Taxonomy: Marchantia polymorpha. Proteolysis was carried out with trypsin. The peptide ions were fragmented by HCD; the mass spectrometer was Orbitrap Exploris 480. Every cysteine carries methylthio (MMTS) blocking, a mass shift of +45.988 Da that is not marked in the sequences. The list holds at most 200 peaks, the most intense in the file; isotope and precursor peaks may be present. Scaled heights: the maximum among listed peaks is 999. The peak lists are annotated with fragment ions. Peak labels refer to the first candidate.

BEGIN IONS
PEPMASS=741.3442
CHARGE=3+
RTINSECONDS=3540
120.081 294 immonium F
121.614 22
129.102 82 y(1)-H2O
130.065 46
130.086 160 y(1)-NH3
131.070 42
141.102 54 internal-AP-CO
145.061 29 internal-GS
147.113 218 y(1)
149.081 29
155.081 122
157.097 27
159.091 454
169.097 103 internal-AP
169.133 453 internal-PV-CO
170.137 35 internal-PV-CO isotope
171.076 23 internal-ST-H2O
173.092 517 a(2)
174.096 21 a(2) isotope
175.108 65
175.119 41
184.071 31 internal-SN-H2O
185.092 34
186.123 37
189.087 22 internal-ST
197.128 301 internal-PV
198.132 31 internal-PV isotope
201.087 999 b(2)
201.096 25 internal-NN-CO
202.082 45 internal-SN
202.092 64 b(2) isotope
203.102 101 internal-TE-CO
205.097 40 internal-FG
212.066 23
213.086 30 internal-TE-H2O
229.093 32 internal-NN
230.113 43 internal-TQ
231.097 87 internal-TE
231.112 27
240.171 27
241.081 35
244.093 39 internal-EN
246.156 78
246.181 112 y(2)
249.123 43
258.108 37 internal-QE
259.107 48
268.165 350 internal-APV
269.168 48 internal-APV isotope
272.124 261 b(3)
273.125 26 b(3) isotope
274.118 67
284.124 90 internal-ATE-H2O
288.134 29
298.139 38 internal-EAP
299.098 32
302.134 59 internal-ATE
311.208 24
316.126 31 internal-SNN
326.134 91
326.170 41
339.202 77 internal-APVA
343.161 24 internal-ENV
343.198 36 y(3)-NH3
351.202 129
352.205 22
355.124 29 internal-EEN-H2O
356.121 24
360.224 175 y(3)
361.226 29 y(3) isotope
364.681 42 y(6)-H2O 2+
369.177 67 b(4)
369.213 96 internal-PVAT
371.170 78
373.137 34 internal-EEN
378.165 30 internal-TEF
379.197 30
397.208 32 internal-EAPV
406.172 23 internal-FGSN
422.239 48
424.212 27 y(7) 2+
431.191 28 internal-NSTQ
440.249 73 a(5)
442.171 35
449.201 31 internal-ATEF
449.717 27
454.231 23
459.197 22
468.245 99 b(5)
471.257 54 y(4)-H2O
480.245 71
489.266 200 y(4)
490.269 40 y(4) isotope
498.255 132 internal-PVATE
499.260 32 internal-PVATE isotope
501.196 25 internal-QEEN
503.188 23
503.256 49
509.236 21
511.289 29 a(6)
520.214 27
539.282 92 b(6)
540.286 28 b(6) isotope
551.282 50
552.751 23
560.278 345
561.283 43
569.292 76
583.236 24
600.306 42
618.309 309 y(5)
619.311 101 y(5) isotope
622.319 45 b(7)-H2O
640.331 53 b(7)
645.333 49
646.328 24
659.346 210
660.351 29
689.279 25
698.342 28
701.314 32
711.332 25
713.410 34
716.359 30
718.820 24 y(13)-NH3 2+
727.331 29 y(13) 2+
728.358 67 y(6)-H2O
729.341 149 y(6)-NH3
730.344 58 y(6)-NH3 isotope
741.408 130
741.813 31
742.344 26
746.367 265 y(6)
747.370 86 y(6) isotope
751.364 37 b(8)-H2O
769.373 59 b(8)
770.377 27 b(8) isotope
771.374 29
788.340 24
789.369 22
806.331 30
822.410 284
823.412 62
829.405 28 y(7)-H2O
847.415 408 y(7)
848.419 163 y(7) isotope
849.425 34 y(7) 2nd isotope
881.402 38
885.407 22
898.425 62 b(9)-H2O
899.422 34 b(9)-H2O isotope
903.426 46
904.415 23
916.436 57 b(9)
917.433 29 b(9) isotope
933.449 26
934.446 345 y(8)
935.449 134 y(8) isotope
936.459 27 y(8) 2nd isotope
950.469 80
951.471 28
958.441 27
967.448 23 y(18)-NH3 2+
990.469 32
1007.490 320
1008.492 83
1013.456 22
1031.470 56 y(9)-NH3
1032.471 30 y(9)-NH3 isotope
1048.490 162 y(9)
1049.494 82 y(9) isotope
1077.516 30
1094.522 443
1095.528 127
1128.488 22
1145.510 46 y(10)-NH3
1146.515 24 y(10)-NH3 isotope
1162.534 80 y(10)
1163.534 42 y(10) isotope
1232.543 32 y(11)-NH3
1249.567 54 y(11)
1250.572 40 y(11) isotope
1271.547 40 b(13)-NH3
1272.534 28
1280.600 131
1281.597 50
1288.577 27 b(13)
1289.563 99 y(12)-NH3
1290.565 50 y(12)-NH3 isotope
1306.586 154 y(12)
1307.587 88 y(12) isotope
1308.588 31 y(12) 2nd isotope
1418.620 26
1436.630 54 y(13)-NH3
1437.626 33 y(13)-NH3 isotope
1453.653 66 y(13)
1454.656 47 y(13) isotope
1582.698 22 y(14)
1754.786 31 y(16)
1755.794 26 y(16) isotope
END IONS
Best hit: AEAPVATEFGSNNSTQEENVK (prob. 0.99)
PTMs: none
Formula: C92H144N26O38
Calculated mass: 2221.0135 Da
Precursor mass error: -1.2 ppm
Matched intensity: 66%
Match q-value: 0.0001
Protein match: Uncharacterized protein (AXG93_163s1270, A0A176VCA7)
Species: Marchantia polymorpha